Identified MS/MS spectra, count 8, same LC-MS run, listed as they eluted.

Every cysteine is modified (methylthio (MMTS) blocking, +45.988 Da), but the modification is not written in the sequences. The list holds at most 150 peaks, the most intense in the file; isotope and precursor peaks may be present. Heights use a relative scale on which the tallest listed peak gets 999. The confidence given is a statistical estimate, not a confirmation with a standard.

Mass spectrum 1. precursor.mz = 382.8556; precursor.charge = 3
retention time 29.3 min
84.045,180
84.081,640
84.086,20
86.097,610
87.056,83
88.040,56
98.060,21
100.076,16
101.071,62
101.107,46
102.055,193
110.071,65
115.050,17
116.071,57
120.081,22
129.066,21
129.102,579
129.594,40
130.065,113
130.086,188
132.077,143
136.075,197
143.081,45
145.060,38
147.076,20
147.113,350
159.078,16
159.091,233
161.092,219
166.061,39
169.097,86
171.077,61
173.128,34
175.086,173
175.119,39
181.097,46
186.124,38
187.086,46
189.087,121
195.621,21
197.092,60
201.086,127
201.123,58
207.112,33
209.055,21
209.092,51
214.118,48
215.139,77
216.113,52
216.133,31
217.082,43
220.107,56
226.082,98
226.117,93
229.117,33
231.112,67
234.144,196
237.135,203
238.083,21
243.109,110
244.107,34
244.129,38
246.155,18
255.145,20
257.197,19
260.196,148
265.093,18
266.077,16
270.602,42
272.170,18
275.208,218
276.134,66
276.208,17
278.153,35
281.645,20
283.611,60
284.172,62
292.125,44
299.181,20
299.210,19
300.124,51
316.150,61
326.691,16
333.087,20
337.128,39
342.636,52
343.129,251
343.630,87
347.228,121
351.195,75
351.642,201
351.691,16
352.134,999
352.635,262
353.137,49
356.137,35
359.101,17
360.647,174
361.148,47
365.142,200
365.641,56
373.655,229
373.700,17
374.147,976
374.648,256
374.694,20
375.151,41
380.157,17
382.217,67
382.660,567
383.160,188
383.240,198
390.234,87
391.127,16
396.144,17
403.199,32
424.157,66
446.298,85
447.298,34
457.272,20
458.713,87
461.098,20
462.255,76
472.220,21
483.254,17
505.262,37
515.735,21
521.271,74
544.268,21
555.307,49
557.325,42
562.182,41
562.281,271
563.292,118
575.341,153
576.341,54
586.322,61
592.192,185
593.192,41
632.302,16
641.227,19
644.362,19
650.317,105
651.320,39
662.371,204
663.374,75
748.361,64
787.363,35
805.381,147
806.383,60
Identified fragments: 147.113 -> y_1; 275.208 -> y_2; 390.234 -> y_3; 195.621 -> y_3++; 505.262 -> y_4; 562.281 -> y_5; 281.645 -> y_5++; 748.361 -> y_6; 805.381 -> y_7; 403.199 -> y_7++; 214.118 -> b_2; 129.102 -> y_1-H2O; 130.086 -> y_1-NH3; 257.197 -> y_2-H2O; 129.594 -> y_2-NH3++; 244.129 -> y_4-H2O++; 544.268 -> y_5-H2O; 458.713 -> y_8-NH3++; 515.735 -> y_9-NH3++; 197.092 -> b_2-NH3; 186.124 -> a_2; 84.045 -> immonium Q-NH3; 84.081 -> immonium K-NH3; 87.056 -> immonium N; 88.040 -> immonium D; 101.071 -> immonium Q; 101.107 -> immonium K; 159.091 -> immonium W; 276.208 -> y_2 13C; 806.383 -> y_7 13C
Best match: VNQGWGDDKK (secure)
Calculated mass: 1145.5465 Da

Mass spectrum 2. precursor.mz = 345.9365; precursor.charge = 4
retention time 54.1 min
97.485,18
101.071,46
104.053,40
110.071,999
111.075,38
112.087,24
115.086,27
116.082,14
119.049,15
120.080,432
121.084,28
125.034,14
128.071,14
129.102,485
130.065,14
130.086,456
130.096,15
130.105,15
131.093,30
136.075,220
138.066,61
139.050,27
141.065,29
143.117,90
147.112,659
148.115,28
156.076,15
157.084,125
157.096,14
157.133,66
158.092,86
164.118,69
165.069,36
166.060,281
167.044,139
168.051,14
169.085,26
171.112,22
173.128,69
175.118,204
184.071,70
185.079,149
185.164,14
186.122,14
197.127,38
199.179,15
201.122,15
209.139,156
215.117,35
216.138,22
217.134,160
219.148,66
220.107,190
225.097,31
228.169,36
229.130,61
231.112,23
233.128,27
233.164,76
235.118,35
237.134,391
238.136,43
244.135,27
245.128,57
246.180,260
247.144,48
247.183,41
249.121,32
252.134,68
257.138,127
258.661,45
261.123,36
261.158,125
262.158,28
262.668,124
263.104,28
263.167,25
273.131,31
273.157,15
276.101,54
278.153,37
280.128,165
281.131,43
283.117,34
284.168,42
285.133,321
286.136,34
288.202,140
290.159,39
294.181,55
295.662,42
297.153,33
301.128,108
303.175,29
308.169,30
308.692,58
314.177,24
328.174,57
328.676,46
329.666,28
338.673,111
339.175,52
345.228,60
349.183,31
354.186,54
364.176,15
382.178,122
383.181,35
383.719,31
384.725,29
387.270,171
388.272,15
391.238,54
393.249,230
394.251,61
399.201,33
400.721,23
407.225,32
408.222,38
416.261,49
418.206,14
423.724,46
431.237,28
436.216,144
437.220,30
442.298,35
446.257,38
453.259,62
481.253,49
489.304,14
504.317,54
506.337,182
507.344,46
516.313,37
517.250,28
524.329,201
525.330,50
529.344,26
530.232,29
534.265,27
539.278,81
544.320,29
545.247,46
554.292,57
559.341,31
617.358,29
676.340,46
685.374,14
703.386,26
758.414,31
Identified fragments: 147.112 -> y_1; 294.181 -> y_2; 539.278 -> y_5; 676.340 -> y_6; 338.673 -> y_6++; 423.724 -> y_8++; 399.201 -> y_11+++; 186.122 -> b_2; 273.157 -> b_3; 436.216 -> b_4; 129.102 -> y_1-H2O; 130.086 -> y_1-NH3; 329.666 -> y_6-H2O++; 408.222 -> a_4; 308.169 -> GIH internal; 110.071 -> immonium H; 120.080 -> immonium F; 136.075 -> immonium Y; 111.075 -> immonium H 13C; 121.084 -> immonium F 13C; 148.115 -> y_1 13C; 339.175 -> y_6++ 13C; 437.220 -> b_4 13C
Best match: KGSYVGIHSTGFK (secure)
Calculated mass: 1379.7197 Da

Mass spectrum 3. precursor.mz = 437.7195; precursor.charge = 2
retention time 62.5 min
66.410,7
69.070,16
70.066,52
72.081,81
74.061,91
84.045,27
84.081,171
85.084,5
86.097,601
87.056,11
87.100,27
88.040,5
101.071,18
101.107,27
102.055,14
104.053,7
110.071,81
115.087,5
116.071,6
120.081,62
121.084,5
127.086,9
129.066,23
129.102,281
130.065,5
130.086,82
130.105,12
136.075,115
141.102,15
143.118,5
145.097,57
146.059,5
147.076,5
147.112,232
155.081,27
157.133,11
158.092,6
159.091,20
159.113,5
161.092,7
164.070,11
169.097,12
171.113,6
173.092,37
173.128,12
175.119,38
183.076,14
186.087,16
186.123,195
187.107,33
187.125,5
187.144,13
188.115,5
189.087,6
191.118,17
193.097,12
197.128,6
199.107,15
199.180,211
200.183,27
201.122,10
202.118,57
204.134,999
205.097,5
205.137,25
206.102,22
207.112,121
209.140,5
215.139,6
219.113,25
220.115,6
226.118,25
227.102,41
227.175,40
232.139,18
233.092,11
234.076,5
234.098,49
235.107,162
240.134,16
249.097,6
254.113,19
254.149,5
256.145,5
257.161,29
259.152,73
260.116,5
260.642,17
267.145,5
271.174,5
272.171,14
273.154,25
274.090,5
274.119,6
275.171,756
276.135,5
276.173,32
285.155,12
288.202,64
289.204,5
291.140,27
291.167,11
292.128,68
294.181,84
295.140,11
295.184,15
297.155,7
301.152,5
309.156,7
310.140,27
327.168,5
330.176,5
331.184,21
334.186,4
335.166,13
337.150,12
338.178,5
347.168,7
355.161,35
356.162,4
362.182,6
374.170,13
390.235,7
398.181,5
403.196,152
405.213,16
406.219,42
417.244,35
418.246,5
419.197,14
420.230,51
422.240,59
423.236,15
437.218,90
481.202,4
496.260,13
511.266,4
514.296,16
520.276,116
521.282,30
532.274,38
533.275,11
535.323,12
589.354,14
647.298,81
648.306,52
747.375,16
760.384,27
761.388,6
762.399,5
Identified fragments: 147.112 -> y_1; 294.181 -> y_2; 520.276 -> y_4; 260.642 -> y_4++; 183.076 -> b_2; 254.113 -> b_3; 355.161 -> b_4; 129.102 -> y_1-H2O; 130.086 -> y_1-NH3; 276.173 -> y_2-H2O; 405.213 -> y_3-H2O; 337.150 -> b_4-H2O; 84.045 -> a_1; 155.081 -> a_2; 226.118 -> a_3; 327.168 -> a_4; 70.066 -> immonium P; 74.061 -> immonium T; 84.081 -> immonium K-NH3; 101.071 -> immonium Q; 101.107 -> immonium K; 102.055 -> immonium E; 120.081 -> immonium F; 85.084 -> immonium K-NH3 13C; 121.084 -> immonium F 13C; 130.105 -> y_1-H2O 13C; 295.184 -> y_2 13C; 356.162 -> b_4 13C; 521.282 -> y_4 13C
Best match: [Gln->pyro-Glu]-QAATPEFK (probable)
Calculated mass: 873.4232 Da

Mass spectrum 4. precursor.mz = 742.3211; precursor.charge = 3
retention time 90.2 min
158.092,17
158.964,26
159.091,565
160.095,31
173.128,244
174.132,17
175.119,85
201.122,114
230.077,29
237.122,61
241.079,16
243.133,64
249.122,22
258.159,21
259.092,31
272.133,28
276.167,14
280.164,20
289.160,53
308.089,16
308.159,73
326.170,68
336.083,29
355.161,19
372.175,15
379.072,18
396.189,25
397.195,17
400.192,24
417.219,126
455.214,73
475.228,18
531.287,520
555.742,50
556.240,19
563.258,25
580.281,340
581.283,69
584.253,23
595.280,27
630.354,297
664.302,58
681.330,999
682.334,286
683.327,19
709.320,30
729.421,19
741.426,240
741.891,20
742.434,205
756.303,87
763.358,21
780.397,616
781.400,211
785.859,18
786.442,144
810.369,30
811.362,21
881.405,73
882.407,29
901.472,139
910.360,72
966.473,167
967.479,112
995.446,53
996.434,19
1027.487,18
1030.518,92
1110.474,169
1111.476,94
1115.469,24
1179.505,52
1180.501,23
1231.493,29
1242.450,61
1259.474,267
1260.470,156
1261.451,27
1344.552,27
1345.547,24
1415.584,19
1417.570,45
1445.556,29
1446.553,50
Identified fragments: 175.119 -> y_1; 289.160 -> y_2; 417.219 -> y_3; 580.281 -> y_4; 681.330 -> y_5; 780.397 -> y_6; 966.473 -> y_7; 1115.469 -> y_8; 1344.552 -> y_10; 1415.584 -> y_11; 201.122 -> b_2; 595.280 -> b_5; 709.320 -> b_6; 355.161 -> b_6++; 810.369 -> b_7; 881.405 -> b_8; 995.446 -> b_9; 1110.474 -> b_10; 555.742 -> b_10++; 1259.474 -> b_11; 1445.556 -> b_12; 158.092 -> y_1-NH3; 272.133 -> y_2-NH3; 400.192 -> y_3-NH3; 563.258 -> y_4-NH3; 664.302 -> y_5-NH3; 475.228 -> y_7-NH3++; 1242.450 -> b_11-NH3; 173.128 -> a_2; 230.077 -> ND internal; 308.089 -> CW-CO internal; 336.083 -> CW internal; 379.072 -> NDC internal; 159.091 -> immonium W; 160.095 -> immonium W 13C; 174.132 -> a_2 13C; 556.240 -> b_10++ 13C; 581.283 -> y_4 13C; 682.334 -> y_5 13C; 781.400 -> y_6 13C; 882.407 -> b_8 13C; 967.479 -> y_7 13C; 1111.476 -> b_10 13C; 1260.470 -> b_11 13C; 1345.547 -> y_10 13C; 1446.553 -> b_12 13C
Best match: TVQEHNTANDCWVTYQNR (secure)
Calculated mass: 2223.9426 Da

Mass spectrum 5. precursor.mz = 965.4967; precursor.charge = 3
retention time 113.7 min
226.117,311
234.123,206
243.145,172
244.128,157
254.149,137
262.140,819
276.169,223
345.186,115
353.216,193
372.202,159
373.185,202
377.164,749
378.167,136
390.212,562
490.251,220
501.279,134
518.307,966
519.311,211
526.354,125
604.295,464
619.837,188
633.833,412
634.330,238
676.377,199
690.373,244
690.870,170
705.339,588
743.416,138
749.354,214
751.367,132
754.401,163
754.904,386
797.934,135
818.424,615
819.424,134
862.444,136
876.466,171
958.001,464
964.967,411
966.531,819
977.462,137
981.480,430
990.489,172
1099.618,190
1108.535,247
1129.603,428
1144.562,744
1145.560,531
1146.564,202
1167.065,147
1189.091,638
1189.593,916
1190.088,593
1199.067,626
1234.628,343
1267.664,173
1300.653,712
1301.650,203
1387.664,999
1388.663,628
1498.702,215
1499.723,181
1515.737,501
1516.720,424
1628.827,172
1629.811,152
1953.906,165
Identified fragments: 262.140 -> y_2; 377.164 -> y_3; 490.251 -> y_4; 604.295 -> y_5; 705.339 -> y_6; 818.424 -> y_7; 981.480 -> y_8; 1144.562 -> y_9; 1300.653 -> y_11; 1387.664 -> y_12; 1515.737 -> y_13; 1628.827 -> y_14; 1189.091 -> y_21++; 243.145 -> b_2; 390.212 -> b_3; 518.307 -> b_4; 743.416 -> b_6; 1129.603 -> b_10; 633.833 -> b_11++; 690.373 -> b_12++; 754.401 -> b_13++; 797.934 -> b_14++; 244.128 -> y_2-H2O; 1498.702 -> y_13-NH3; 749.354 -> y_13-H2O++; 226.117 -> b_2-NH3; 372.202 -> b_3-H2O; 373.185 -> b_3-NH3; 501.279 -> b_4-NH3; 276.169 -> FK internal; 378.167 -> y_3 13C; 519.311 -> b_4 13C; 634.330 -> b_11++ 13C; 690.870 -> b_12++ 13C; 819.424 -> y_7 13C; 1145.560 -> y_9 13C; 1146.564 -> y_9 13C2; 1189.593 -> y_21++ 13C; 1190.088 -> y_21++ 13C2; 1301.650 -> y_11 13C; 1388.663 -> y_12 13C
Best match: KNFKPQGSIEHLQSGVYYLTNIDDK (secure)
Calculated mass: 2893.4610 Da

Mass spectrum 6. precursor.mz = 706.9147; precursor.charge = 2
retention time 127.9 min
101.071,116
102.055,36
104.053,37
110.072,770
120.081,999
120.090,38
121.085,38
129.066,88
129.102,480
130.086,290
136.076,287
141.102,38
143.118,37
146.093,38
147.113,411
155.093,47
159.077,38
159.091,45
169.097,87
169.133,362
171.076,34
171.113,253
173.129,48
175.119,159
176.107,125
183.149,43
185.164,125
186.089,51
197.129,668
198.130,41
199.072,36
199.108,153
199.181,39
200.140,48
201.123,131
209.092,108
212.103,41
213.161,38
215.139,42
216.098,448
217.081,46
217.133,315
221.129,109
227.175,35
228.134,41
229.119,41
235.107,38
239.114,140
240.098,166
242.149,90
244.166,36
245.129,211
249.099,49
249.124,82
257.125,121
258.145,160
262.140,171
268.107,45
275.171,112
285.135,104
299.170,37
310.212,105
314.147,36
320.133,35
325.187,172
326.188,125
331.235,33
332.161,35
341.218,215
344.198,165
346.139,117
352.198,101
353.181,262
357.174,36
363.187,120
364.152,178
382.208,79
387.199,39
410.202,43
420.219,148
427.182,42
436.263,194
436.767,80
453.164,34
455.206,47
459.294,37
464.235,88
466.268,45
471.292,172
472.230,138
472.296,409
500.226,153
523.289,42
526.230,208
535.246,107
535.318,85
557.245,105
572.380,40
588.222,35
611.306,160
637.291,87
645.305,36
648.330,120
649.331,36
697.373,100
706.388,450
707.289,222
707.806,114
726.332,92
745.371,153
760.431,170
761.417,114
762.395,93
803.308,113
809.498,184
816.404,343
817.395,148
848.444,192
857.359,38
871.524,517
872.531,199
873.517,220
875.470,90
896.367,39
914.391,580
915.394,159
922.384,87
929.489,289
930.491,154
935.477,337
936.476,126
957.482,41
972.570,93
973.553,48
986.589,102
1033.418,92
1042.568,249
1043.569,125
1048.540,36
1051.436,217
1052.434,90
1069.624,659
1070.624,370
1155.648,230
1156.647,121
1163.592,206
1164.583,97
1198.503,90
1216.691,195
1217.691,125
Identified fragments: 147.113 -> y_1; 331.235 -> y_3; 459.294 -> y_5; 572.380 -> y_6; 871.524 -> y_9; 436.263 -> y_9++; 972.570 -> y_10; 1069.624 -> y_11; 535.318 -> y_11++; 1216.691 -> y_12; 197.129 -> b_2; 344.198 -> b_3; 129.102 -> y_1-H2O; 130.086 -> y_1-NH3; 169.133 -> a_2; 242.149 -> IGA internal; 120.081 -> immonium F; 121.085 -> immonium F 13C; 198.130 -> b_2 13C; 436.767 -> y_9++ 13C; 872.531 -> y_9 13C; 1070.624 -> y_11 13C; 1217.691 -> y_12 13C
Best match: VPFPTPTTIGAAIK (probable)
Calculated mass: 1411.8075 Da

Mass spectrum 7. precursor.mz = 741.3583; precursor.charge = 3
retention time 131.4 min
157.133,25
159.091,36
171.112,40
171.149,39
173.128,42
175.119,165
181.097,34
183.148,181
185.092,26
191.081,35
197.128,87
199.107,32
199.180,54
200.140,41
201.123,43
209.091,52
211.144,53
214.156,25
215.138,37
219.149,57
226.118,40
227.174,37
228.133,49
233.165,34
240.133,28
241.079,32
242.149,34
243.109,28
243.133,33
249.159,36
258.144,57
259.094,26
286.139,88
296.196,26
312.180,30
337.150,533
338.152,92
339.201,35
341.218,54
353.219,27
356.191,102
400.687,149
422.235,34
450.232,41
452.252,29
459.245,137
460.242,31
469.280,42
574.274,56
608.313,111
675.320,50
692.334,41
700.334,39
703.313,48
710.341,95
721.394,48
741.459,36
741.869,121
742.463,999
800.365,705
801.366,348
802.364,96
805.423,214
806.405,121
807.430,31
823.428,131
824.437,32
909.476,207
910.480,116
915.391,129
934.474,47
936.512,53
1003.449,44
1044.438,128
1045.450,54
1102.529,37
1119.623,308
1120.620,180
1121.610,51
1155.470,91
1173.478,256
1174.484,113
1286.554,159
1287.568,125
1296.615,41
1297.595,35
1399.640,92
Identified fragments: 175.119 -> y_1; 312.180 -> y_2; 459.245 -> y_3; 574.274 -> y_4; 703.313 -> y_5; 800.365 -> y_6; 400.687 -> y_6++; 915.391 -> y_7; 1044.438 -> y_8; 1173.478 -> y_9; 1286.554 -> y_10; 1399.640 -> y_11; 700.334 -> y_11++; 934.474 -> y_15++; 710.341 -> b_6; 823.428 -> b_7; 936.512 -> b_8; 1155.470 -> y_9-H2O; 209.091 -> b_2-H2O; 337.150 -> b_3-H2O; 450.232 -> b_4-H2O; 692.334 -> b_6-H2O; 805.423 -> b_7-H2O; 806.405 -> b_7-NH3; 199.107 -> a_2; 199.180 -> LL-CO internal; 200.140 -> NL-CO internal; 214.156 -> QL-CO internal; 215.138 -> IE-CO internal; 226.118 -> PQ internal; 227.174 -> LL internal; 228.133 -> NL internal; 241.079 -> EE-H2O internal; 242.149 -> QL internal; 243.109 -> QN internal; 243.133 -> IE internal; 259.094 -> EE internal; 339.201 -> PQL internal; 341.218 -> NLL internal; 356.191 -> LQN internal; 338.152 -> b_3-H2O 13C; 801.366 -> y_6 13C; 802.364 -> y_6 13C2; 824.437 -> b_7 13C; 1045.450 -> y_8 13C; 1174.484 -> y_9 13C; 1287.568 -> y_10 13C
Best match: EPQLQNLLIEEDPEDFHR (probable)
Calculated mass: 2221.0651 Da

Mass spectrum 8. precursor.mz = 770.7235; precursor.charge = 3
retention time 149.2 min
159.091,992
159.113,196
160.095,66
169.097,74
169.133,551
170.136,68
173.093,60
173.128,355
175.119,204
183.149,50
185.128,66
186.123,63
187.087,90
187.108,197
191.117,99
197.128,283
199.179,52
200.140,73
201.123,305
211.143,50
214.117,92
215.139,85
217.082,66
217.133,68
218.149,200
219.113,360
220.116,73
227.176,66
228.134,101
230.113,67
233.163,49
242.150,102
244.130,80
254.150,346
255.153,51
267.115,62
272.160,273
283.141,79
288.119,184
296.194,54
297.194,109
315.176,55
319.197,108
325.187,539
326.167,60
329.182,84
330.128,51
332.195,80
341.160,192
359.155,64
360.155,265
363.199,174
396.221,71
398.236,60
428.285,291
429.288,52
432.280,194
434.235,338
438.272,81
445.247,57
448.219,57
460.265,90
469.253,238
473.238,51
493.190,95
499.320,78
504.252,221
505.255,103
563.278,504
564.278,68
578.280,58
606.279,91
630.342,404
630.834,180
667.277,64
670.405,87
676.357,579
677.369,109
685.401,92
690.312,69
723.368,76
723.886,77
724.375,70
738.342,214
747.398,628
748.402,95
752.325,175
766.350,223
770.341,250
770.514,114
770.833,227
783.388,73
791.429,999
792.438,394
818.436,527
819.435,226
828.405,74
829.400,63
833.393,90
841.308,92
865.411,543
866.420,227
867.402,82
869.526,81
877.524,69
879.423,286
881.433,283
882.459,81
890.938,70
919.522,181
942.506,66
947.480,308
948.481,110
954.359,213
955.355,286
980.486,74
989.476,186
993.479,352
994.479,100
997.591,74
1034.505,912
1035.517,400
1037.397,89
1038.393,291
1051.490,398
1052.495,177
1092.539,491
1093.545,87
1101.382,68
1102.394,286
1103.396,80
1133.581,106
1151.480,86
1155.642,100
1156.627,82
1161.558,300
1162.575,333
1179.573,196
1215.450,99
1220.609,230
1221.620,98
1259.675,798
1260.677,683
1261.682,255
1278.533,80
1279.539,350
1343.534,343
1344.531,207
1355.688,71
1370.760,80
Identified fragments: 218.149 -> y_2; 319.197 -> y_3; 432.280 -> y_4; 791.429 -> y_7; 396.221 -> y_7++; 919.522 -> y_8; 460.265 -> y_8++; 1259.675 -> y_11; 630.342 -> y_11++; 752.325 -> b_6; 865.411 -> b_7; 1051.490 -> b_8; 200.140 -> y_2-H2O; 201.123 -> y_2-NH3; 330.128 -> EEA internal; 341.160 -> WPG internal; 360.155 -> PFD internal; 469.253 -> PGWK internal; 473.238 -> PFDI internal; 493.190 -> YEEA internal; 159.091 -> immonium W; 160.095 -> immonium W 13C; 792.438 -> y_7 13C; 866.420 -> b_7 13C; 1052.495 -> b_8 13C; 1260.677 -> y_11 13C; 1261.682 -> y_11 13C2
Best match: KMYEEALWPGWKPFDITAK (probable)
Calculated mass: 2309.1555 Da

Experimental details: Source organism: Saccharomyces cerevisiae. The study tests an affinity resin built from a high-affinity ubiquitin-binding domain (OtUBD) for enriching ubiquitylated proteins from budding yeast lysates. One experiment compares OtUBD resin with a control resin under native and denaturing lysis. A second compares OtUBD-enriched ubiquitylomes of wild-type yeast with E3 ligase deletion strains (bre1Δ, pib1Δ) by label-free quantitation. Recorded for this sample: material: whole cell lysate, affinity pulldown eluate; medium: YPD; time: mid-exponential phase. Digestion was done with trypsin. The experiment used Q Exactive as its mass spectrometer.